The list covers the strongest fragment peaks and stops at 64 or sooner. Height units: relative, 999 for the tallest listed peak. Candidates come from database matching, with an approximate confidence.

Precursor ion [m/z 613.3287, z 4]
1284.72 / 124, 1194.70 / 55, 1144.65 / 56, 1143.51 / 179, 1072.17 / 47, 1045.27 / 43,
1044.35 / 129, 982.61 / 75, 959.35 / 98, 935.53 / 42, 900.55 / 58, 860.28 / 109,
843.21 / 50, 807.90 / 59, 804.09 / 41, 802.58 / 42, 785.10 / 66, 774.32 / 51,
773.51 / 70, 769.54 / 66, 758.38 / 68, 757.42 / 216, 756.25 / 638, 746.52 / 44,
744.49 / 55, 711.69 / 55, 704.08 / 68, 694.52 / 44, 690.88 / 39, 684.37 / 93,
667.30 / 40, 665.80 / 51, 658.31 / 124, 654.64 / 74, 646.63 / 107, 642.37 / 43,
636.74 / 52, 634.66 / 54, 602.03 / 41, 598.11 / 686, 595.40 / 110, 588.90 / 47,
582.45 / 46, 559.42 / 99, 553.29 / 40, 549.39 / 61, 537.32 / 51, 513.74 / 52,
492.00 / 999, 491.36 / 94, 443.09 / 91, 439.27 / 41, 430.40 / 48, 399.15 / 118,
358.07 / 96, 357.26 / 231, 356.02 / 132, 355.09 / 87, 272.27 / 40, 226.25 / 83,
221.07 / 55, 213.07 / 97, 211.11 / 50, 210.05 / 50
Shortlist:
* ALSELHDYDVIPDPKVVEAALR (0.99)
Molecular formula: C110H176N28O35
Error: +0.2 ppm
Share of listed intensity explained: 57%
Backbone bonds with an ion: 13 of 21
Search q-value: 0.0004
Species: Caenorhabditis elegans
Order not fixed by the main ion series: A1-L2, D7-D9, P14-K15, E18-R22
Matched peaks: 559.42 is y5, 658.31 is y6 +V, 757.42 is y7 +V, 982.61 is y9 +PK, 492.00 is y9^2, 549.39 is y10^2 +D, 1194.70 is y11 +P, 598.11 is y11^2, 399.15 is y11^3, 704.08 is y13^2 +VI, 900.55 is y16^2 +DYD, 646.63 is y17^3 +H, 684.37 is y18^3 +L, 756.25 is y20^3 +SE, 272.27 is b3 +ALS, 1044.35 is b9, 1143.51 is b10 +V, 758.38 is y7 M+1, 1045.27 is b9 M+1, 1144.65 is b10 M+1

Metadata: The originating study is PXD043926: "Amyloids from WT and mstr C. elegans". The sample under study is from Caenorhabditis elegans. The study profiles the amyloid proteome of Caenorhabditis elegans, comparing wild-type (N2) worms with an mstr strain. Amyloids were enriched from young adult worms and analysed by bottom-up proteomics. Recorded for this sample: strain: N2; genotype: wild type; material: whole worms; time: young adult; extract: amyloid enrichment (water-recovered, NaCl-precipitated insoluble fraction). Digestion enzyme: trypsin. The fragmentation method was HCD, and the measurements were made on Orbitrap Fusion Lumos. Fragment tolerance: 0.5 m/z.